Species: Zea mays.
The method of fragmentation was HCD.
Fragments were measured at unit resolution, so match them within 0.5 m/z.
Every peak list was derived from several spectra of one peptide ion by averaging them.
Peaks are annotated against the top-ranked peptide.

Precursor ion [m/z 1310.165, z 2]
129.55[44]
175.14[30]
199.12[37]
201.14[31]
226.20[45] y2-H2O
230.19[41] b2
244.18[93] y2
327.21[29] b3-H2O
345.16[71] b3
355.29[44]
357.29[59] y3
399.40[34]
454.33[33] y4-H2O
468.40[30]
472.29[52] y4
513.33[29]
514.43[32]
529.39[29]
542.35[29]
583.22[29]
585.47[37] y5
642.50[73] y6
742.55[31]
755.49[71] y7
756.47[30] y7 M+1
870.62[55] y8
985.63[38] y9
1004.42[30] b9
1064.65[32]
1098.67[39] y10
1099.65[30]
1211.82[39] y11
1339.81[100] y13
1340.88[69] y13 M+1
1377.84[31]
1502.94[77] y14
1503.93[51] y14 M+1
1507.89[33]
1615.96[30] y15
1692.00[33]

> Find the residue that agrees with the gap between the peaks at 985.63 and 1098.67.
Spacing 113.04 -> leucine or isoleucine (L/I), residue mass 113.08.

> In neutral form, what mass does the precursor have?
From (m/z − 1.00728) × 2 we get 2618.315 Da.

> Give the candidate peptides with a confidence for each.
{"TQDLESGC(+57.02)LLYGALLDDIGIDLPK": "very strong"}